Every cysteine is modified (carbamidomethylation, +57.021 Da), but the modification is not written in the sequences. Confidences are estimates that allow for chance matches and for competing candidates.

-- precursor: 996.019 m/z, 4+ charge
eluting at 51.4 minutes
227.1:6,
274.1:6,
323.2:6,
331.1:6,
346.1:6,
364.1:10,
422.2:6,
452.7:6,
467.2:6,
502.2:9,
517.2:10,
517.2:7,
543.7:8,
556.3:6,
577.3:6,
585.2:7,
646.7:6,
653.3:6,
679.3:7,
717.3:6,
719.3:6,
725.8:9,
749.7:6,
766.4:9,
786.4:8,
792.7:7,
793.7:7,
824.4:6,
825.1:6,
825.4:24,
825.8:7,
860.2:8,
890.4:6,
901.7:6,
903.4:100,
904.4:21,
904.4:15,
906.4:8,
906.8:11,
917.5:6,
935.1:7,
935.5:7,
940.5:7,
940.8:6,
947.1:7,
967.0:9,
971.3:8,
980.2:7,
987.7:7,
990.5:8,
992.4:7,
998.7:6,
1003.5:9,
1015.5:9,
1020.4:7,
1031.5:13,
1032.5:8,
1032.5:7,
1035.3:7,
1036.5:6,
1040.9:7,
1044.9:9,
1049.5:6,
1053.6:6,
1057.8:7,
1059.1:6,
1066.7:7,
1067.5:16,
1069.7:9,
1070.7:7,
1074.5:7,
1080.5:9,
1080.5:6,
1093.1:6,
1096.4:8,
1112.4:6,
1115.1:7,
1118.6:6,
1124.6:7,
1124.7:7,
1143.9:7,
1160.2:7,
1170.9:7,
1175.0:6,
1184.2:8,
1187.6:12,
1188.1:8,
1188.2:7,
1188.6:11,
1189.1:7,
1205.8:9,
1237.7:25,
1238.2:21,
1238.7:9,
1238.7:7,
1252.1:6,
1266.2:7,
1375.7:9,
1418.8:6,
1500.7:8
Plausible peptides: {"STAASVGTIAFKVAKVNAETGEIAGVFESIQPSDTDLGAK via the M+1 peak": "weak, 45%", "STAASVGTIAFKVAKVN[+0.9840]AETGEIAGVFESIQPSDTDLGAK": "very weak, 20%", "something else": "very weak, 35%"}
Fragment assignments (first sequence):
903.4: y9
825.4: b26(3+)
904.4: y9 isotope
1067.5: b22(2+)
1031.5: y10
1187.6: b25(2+)
517.2: b6
766.4: b16(2+)
1032.5: y10 isotope
719.3: y7
331.1: b4
556.3: b7-18
1418.8: b29(2+)

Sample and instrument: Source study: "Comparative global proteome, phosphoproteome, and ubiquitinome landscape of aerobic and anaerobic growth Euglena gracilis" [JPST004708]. Species: Euglena gracilis. Proteins were proteolysed with trypsin. Fragment tolerance: 0.5 m/z.